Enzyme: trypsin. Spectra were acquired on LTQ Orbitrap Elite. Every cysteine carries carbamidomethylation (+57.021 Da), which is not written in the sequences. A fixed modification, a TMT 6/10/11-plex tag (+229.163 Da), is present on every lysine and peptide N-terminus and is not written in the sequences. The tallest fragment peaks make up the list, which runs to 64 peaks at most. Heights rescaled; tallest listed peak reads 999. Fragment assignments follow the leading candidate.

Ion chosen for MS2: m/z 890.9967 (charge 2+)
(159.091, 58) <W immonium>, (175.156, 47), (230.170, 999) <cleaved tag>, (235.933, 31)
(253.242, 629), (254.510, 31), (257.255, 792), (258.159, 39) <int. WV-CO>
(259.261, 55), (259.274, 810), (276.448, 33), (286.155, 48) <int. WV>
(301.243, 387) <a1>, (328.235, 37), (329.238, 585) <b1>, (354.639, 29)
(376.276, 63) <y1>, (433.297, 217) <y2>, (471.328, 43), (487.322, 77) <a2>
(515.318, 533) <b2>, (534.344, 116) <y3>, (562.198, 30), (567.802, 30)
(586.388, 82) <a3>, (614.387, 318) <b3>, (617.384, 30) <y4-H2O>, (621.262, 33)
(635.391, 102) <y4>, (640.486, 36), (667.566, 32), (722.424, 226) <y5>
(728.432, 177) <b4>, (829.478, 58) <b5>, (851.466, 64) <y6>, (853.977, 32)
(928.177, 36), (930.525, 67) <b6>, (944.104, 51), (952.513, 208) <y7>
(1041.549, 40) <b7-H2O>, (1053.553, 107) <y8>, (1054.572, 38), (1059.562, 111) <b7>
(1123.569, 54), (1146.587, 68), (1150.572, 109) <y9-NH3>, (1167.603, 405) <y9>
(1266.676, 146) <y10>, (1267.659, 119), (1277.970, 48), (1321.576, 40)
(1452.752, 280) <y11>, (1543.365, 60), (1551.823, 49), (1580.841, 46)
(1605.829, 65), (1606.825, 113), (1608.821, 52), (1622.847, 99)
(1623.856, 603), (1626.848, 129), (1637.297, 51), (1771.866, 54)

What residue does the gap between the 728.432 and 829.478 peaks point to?
A gap of 101.046 fits threonine (T), residue mass 101.048.

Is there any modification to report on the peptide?
Negative.

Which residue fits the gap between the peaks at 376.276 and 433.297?
For a gap of 57.021, the match is glycine (G), with residue mass 57.021.

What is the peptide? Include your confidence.
VWVNTTESTTGK - confident

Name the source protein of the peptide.
Ras GTPase-activating-like protein IQGAP1 (MGAL_10B071058, A0A8B6EJ05), residues 1096 to 1107.

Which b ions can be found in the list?
b1, b2, b3, b4, b5, b6 and b7.

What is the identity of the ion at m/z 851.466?
The signal at m/z 851.466 is annotated y6: the last 6 residues (ESTTGK), charge 1+.